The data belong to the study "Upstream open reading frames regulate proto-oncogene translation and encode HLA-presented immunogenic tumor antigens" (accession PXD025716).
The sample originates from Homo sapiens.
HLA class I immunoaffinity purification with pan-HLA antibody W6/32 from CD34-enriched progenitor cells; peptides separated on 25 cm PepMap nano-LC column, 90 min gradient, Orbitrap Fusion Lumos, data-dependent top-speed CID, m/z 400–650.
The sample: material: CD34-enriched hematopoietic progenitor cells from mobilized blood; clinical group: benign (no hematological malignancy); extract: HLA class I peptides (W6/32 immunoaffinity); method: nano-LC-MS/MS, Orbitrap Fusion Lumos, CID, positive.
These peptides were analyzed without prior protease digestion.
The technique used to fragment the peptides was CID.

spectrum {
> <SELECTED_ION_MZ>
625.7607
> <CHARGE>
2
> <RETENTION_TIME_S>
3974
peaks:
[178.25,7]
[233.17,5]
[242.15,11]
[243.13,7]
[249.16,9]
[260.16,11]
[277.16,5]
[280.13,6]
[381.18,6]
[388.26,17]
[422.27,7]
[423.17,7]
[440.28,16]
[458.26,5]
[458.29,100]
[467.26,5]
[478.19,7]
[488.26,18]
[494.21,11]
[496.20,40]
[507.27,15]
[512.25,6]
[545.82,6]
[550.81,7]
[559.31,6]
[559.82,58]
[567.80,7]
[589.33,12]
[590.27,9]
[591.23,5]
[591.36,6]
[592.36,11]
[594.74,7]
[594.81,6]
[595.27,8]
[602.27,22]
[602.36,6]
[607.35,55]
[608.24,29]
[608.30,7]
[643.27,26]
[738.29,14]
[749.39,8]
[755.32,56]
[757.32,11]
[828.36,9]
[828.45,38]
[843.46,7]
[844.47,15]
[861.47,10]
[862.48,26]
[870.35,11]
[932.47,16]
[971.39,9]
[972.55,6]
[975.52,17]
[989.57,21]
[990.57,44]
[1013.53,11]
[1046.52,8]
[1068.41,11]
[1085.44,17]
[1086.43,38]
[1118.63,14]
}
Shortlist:
1. MYQANFDTNF	very strong, 99%
Modified residues: none
Molecular formula: C56H75N13O18S
Theoretical neutral mass: 1249.5074 Da
Precursor error: -0.4 ppm
Bonds covered: 7 of 9
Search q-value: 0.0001
Protein's organism: Homo sapiens
Measured neutral mass: 1249.507 Da
Order taken from the database: M1-Q3
Matched peaks:
y2 280.13
y3 381.18
b3 423.17
y4-18 478.19
b4 494.21
y4 496.20
b5-17 591.23
y5 643.27
b6-17 738.29
b6 755.32
y6 757.32
y7 828.36
b7 870.35
b8 971.39
b9-17 1068.41
b9 1085.44